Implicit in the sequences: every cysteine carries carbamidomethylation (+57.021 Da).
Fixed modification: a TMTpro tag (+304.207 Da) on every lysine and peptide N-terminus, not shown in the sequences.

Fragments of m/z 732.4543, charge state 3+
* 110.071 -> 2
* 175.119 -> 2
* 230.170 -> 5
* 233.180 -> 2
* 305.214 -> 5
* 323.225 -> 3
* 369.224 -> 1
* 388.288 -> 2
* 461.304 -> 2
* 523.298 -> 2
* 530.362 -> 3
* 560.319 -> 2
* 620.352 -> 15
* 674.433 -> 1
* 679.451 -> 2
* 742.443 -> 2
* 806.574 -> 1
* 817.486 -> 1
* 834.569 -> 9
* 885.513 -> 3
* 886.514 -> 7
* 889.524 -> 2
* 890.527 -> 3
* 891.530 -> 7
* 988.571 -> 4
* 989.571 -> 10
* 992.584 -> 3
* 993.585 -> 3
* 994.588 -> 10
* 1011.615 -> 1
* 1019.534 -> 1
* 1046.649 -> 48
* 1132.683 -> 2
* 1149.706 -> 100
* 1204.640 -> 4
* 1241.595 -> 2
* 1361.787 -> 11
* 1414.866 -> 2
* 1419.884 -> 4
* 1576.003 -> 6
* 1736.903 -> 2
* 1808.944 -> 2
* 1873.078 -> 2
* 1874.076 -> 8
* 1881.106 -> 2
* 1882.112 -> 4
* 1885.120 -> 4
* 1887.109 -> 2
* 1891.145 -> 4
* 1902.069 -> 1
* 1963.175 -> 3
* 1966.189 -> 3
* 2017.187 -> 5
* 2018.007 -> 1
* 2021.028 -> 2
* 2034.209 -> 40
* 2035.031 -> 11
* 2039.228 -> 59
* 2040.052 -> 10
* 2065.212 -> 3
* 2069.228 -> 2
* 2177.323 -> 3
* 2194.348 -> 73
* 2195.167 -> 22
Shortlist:
1. PKPDPKPPGPPR, 99%
Precursor mass error: +0.1 ppm
Explained intensity: 36%
Bonds covered: 6 of 11
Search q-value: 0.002
From protein: Cd99 protein (Cd99, B4F7A5)
Residues: 77-88
Species: Rattus norvegicus
Residues the ladder does not order: P1-K2, P3-D4, P5-K6, P8-G9
Assigned peaks: [(175.12, "y1"), (305.21, "tag ion"), (369.22, "y3"), (523.30, "y5"), (620.35, "y6"), (742.44, "KPDP internal"), (806.57, "a2"), (834.57, "b2"), (1046.65, "b4"), (1132.68, "y8-NH3"), (1149.71, "y8"), (1361.79, "y10"), (1576.00, "b6")]

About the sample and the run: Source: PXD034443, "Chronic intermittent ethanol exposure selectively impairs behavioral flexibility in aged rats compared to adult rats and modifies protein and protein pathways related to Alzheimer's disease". The origin of the sample is Rattus norvegicus. Recorded for this sample: material: hippocampus; time: young adult (8 weeks old at start); tmt mix: ethanol gavage and water gavage rats; fraction: 15. Cleavage enzyme: trypsin. Spectrometer: Q Exactive HF.